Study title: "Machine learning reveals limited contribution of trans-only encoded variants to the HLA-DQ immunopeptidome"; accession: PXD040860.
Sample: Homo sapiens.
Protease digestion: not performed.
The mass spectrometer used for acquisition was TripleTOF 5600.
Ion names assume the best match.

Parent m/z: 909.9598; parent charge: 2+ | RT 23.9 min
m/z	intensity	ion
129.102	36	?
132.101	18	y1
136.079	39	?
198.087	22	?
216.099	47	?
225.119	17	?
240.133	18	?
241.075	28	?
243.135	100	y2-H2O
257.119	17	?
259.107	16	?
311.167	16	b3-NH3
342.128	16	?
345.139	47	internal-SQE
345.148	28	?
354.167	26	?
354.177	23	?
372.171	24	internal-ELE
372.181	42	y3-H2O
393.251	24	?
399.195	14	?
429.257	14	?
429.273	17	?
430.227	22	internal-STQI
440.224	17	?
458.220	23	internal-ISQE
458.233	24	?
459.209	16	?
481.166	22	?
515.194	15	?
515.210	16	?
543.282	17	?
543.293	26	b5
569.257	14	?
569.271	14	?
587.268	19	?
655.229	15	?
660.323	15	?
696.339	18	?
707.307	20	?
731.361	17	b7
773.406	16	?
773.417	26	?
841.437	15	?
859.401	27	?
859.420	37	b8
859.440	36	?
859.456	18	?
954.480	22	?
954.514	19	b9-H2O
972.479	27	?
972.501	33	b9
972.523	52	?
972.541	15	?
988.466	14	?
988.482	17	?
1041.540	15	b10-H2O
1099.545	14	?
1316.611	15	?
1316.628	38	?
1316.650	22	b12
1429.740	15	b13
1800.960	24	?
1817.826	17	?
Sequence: AQKSQSTQISQELEEL
ID confidence: probable, 90%
Other contenders: n/a
Elemental formula: C75H127N21O31
Calculated mass: 1817.9007 Da
Precursor mass error: +2.4 ppm
Explained intensity: 31%
Bonds covered: 7 of 15
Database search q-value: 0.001
Taxon: Homo sapiens
Observed mass: 1817.905 Da